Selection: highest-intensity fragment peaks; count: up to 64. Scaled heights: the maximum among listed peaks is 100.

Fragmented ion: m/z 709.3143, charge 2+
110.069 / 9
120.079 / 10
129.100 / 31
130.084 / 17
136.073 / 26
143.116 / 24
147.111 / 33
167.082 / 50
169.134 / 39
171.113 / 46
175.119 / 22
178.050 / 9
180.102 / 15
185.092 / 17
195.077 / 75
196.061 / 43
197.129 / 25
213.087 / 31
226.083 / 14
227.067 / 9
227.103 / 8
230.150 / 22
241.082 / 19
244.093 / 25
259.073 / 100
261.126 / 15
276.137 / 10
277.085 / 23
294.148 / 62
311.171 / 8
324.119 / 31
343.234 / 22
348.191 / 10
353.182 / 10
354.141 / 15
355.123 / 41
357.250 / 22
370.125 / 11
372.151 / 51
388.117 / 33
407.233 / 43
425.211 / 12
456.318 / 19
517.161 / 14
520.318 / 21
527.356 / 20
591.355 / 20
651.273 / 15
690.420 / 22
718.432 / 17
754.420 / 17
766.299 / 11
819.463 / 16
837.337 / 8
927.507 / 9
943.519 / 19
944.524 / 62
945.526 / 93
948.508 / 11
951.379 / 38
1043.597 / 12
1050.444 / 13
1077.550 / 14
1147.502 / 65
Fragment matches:
- 259.073: b2-H2O
- 294.148: y2
- 407.233: y3
- 147.111: y1
- 388.117: b3-H2O
- 213.087: b2-CH4SO
- 136.073: imm(Y)
- 277.085: b2
- 343.234: y3-CH4SO
- 230.150: y2-CH4SO
- 690.420: y6-CH4SO
- 520.318: y4
- 527.356: y5-CH4SO
- 591.355: y5
- 456.318: y4-CH4SO
- 130.084: y1-NH3
- 754.420: y6
- 819.463: y7-CH4SO
- 517.161: b4-H2O
- 1077.550: y9-CH4SO
- 948.508: y8-CH4SO
- 348.191: YAL internal
- 276.137: y2-H2O
Sequence: EM[Oxidation]EEEYALLM[Oxidation]K
Match confidence: 0.99
Runners-up: none close
Molecular formula: C60H96N12O23S2; Error: -0.9 ppm; Bonds covered: 7 of 10; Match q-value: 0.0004; Neutral mass: 1416.614 Da

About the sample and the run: Species in the dataset: Spodoptera frugiperda and Trichoplusia ni. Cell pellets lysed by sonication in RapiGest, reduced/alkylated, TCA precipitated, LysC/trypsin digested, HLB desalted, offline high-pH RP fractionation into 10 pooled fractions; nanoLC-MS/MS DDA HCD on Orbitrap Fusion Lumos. Recorded for this sample: strain: Sf21; material: cells; extract: tryptic peptides, high pH reversed-phase prefractionated; method: MaxQuant Andromeda peak list, HCD FTMS. The peptides result from digestion with trypsin. Fragments with a clear isotope pattern were recalculated as singly charged ions.